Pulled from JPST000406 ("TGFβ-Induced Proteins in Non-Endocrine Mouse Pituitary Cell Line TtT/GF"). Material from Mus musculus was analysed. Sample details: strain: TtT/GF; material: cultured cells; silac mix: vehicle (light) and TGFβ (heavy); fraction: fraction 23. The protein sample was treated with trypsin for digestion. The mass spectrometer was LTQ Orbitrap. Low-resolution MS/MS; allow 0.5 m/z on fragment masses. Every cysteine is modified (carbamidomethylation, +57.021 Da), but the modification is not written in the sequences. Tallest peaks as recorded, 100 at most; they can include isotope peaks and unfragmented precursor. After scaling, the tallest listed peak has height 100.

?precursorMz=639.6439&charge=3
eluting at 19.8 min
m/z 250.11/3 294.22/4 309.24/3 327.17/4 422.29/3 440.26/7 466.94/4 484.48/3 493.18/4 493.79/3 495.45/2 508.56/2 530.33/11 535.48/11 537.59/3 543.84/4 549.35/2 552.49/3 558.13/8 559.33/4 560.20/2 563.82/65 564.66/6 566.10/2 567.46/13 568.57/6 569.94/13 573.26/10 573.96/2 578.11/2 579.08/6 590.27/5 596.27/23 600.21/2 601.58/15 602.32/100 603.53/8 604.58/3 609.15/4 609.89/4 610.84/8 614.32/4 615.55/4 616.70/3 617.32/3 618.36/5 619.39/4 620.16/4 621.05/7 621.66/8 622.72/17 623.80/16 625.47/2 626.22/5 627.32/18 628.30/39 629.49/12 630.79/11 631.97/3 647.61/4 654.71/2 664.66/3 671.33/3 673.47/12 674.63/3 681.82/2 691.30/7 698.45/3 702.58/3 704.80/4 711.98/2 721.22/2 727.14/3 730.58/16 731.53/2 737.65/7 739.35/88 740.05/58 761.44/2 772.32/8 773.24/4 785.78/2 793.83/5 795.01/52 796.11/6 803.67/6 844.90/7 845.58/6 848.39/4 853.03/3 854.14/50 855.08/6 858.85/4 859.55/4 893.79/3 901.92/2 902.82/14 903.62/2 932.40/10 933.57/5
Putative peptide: LPTQPSHSHCVNNTYR[+6.0201] - 99%
Mods: a heavy SILAC label on R16; Precursor error: +2.3 ppm; From protein: Kelch-like protein 22 (Klhl22, Q99JN2); Location: 13-28; Species: Mus musculus; Precursor neutral mass: 1915.910 Da
What each peak is: [(440.26, "b4"), (535.48, "y8++"), (569.94, "y9-H2O++ or y14+++"), (573.26, "b10++"), (602.32, "y15+++"), (622.72, "b11++"), (673.47, "y5"), (674.63, "y5 isotope"), (739.35, "y12++"), (761.44, "b7"), (772.32, "y6"), (773.24, "y6 isotope"), (848.39, "b8"), (854.14, "y14++"), (902.82, "y15++"), (932.40, "y7"), (933.57, "y7 isotope")]